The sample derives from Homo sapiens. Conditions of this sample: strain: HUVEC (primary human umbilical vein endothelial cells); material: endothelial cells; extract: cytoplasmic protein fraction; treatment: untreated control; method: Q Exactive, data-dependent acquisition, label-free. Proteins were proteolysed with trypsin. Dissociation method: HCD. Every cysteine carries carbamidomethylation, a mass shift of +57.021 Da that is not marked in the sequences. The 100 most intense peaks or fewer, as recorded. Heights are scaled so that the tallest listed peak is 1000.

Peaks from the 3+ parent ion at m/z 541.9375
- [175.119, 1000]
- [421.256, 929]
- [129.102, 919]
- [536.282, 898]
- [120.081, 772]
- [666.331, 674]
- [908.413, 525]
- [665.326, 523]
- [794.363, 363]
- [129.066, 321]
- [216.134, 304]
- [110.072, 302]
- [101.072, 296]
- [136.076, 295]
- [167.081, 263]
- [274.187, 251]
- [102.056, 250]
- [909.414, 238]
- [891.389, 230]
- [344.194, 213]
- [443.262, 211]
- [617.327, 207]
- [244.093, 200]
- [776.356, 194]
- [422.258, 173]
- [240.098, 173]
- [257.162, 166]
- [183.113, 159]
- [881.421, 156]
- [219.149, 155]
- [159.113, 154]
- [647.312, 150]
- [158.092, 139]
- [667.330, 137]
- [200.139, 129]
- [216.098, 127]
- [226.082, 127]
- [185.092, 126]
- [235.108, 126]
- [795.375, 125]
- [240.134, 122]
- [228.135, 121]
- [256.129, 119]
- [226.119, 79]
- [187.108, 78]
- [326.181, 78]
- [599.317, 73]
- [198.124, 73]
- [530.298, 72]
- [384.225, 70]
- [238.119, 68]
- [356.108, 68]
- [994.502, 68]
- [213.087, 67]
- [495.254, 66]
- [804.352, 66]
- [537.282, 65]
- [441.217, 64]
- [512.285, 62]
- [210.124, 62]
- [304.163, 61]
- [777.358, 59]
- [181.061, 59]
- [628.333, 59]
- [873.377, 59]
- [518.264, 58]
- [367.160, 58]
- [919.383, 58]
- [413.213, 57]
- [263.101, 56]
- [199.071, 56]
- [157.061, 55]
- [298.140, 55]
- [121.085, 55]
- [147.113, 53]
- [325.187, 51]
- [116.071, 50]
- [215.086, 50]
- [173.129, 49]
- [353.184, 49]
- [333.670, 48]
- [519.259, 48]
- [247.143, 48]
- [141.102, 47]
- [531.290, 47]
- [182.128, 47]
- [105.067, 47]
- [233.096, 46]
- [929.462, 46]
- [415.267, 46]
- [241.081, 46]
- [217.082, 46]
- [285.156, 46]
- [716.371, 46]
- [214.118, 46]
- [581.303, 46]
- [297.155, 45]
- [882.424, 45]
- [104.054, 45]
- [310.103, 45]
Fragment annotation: 175.119 -> y1, 274.187 -> y2, 421.256 -> y3, 536.282 -> y4, 665.326 -> y5, 794.363 -> y6, 908.413 -> y7, 216.134 -> b2, 344.194 -> b3, 443.262 -> b4, 530.298 -> b5, 617.327 -> b6, 158.092 -> y1-NH3, 257.162 -> y2-NH3, 519.259 -> y4-NH3, 647.312 -> y5-H2O, 776.356 -> y6-H2O, 891.389 -> y7-NH3, 198.124 -> b2-H2O, 326.181 -> b3-H2O, 512.285 -> b5-H2O, 599.317 -> b6-H2O, 415.267 -> a4, 159.113 -> internal-VS-CO, 187.108 -> internal-VS, 200.139 -> internal-QV-CO, 214.118 -> internal-VN, 216.098 -> internal-NE-CO, 219.149 -> internal-FV-CO, 226.082 -> internal-NE-H2O, 228.135 -> internal-QV, 235.108 -> internal-DF-CO, 244.093 -> internal-NE, 247.143 -> internal-FV, 263.101 -> internal-DF, 101.072 -> Imm-Q, 102.056 -> Imm-E, 120.081 -> Imm-F, 121.085 -> Imm-F iso1, 422.258 -> y3 iso1, 537.282 -> y4 iso1, 777.358 -> y6-H2O iso1, 909.414 -> y7 iso1
Top candidate: SKQVSSVNEEDFVR (high, 99%)
Modified residues: none; Chemical formula: C68H110N20O26; Monoisotopic mass: 1622.7900 Da; Error: +0.4 ppm; Explained intensity: 62%; Bond coverage: 12 of 13; From protein: Interleukin-6 receptor subunit beta (IL6ST, P40189); Location: 834-847; Protein's organism: Homo sapiens; Measured neutral mass: 1622.791 Da; Stretches of unproven order: S1-K2